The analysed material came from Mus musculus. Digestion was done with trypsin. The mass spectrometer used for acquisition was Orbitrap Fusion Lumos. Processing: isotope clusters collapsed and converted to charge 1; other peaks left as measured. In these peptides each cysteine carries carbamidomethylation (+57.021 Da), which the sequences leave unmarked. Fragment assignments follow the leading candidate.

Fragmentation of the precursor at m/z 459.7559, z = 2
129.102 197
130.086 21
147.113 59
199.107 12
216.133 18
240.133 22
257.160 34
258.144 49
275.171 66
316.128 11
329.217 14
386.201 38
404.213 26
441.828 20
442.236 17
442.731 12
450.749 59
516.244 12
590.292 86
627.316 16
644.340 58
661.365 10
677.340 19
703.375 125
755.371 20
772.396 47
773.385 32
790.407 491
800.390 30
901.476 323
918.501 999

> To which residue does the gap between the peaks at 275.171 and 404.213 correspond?
Observed 129.042, residue mass 129.043, matched to glutamate (E).

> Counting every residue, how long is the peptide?
It contains 7 residues.

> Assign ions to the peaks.
147.113 [y1 +K] | 275.171 [y2 +Q] | 404.213 [y3 +E] | 590.292 [y4 +W] | 703.375 [y5 +L] | 790.407 [y6 +S] | 216.133 [b2 +KS] | 329.217 [b3 +L] | 644.340 [b5 +WE] | 772.396 [b6 +Q] | 129.102 [y1-H2O] | 130.086 [y1-NH3] | 257.160 [y2-H2O] | 258.144 [y2-NH3] | 386.201 [y3-H2O] | 773.385 [y6-NH3] | 199.107 [b2-NH3] | 627.316 [b5-NH3] | 755.371 [b6-NH3] | 450.749 [parent-H2O 2+] | 918.501 [parent] | 316.128 [internal-WE] | 516.244 [internal-SLWE]

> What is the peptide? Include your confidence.
1) KSLWEQK (prob. 99%)